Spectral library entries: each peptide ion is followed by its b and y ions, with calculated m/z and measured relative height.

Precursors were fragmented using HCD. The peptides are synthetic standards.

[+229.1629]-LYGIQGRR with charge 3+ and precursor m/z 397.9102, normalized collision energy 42
175.12 92 y1
194.62 2 y3(2+)
258.65 4 y4(2+)
315.20 3 y5(2+)
343.25 100 b1
343.71 5 y6(2+)
388.24 7 y3
425.24 9 y7(2+)
506.32 53 b2
516.30 4 y4
563.34 67 b3
686.41 4 y6
849.47 2 y7

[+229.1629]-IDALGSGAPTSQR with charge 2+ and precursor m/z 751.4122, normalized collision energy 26
175.12 26 y1
303.18 4 y2
343.25 40 b1
390.21 5 y3
458.28 100 b2
529.32 27 b3
588.31 20 y5
642.40 39 b4
659.35 6 y6
699.42 14 b5
716.37 15 y7
786.46 11 b6
803.40 14 y8
843.48 12 b7
860.42 51 y9
914.51 59 b8
973.51 24 y10
1044.54 77 y11
1112.61 8 b10
1159.57 46 y12
1199.65 5 b11
1327.71 13 b12

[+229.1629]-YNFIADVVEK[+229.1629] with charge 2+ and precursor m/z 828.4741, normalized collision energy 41
376.28 60 y1
393.23 50 b1
505.32 43 y2
507.28 82 b2
604.39 30 y3
654.34 77 b3
703.46 37 y4
767.43 36 b4
818.48 16 y5
838.47 18 b5
889.52 28 y6
953.49 100 b6
1002.60 10 y7
1052.56 19 b7
1149.67 5 y8
1151.63 8 b8
1263.71 5 y9
1280.67 4 b9

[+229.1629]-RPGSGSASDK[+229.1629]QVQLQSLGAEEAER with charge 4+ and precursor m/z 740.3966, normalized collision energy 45
175.12 80 y1
188.10 3 y3(2+)
193.64 6 b1(2+)
270.68 2 b3(2+)
304.16 8 y2
314.19 3 b4(2+)
342.70 4 b5(2+)
375.20 42 y3
386.22 8 b6(2+)
386.27 33 b1
421.74 7 b7(2+)
465.25 7 b8(2+)
467.93 23 b10(3+)
504.24 38 y4
510.62 96 b11(3+)
522.77 81 b9(2+)
540.35 2 b3
543.64 46 b12(3+)
586.33 56 b13(3+)
624.02 12 b14(3+)
627.38 1 b4
633.28 17 y5
666.71 8 b15(3+)
684.40 4 b5
695.72 3 b16(3+)
701.40 34 b10(2+)
704.32 19 y6
706.37 1 y17(3+)
733.41 2 b17(3+)
752.42 11 b18(3+)
761.34 100 y7
765.43 69 b11(2+)
771.43 5 b6
814.96 32 b12(2+)
842.47 5 b7
874.43 35 y8
878.99 48 b13(2+)
929.50 5 b8
935.53 8 b14(2+)
961.46 67 y9
999.56 6 b15(2+)
1043.08 2 b16(2+)
1044.53 61 b9
1089.52 27 y10
1202.60 21 y11
1330.66 9 y12
1429.73 5 y13
1557.79 2 y14

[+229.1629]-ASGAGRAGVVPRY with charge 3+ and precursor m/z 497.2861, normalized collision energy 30
182.08 9 y1
301.21 4 b1
365.21 48 b6(2+)
400.73 9 b7(2+)
435.24 17 y3
445.26 17 b3
478.78 22 b9(2+)
516.30 22 b4
528.31 100 b10(2+)
534.30 22 y4
573.32 9 b5
576.84 9 b11(2+)
595.33 17 y12(2+)
633.37 9 y5
690.39 22 y6
761.43 35 y7

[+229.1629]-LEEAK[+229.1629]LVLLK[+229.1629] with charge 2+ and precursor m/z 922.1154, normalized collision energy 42
343.25 47 b1
376.28 100 y1
472.30 52 b2
489.36 51 y2
515.32 19 b5(2+)
571.86 27 b6(2+)
586.43 4 y6(2+)
601.34 59 b3
602.44 45 y3
621.40 31 b7(2+)
672.38 38 b4
677.94 12 b8(2+)
686.47 5 y8(2+)
701.51 24 y4
734.48 2 b9(2+)
750.99 4 y9(2+)
814.60 15 y5
1029.63 67 b5
1142.72 47 b6
1171.85 6 y6
1241.79 39 b7
1354.87 17 b8
1371.93 3 y8
1467.96 7 b9
1500.98 3 y9

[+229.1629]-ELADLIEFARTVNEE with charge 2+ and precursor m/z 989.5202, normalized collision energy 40
148.06 1 y1
359.21 100 b1
391.15 4 y3
472.30 39 b2
543.33 17 b3
658.36 92 b4
694.39 4 b10(2+)
744.92 1 b11(2+)
747.36 4 y6
771.45 42 b5
818.40 6 y7
851.47 2 b13(2+)
884.53 18 b6
915.99 2 b14(2+)
965.47 14 y8
1013.57 20 b7
1094.51 6 y9
1160.64 4 b8
1207.60 5 y10
1231.68 2 b9
1320.68 21 y11
1435.71 3 y12
1506.74 3 y13
1619.83 3 y14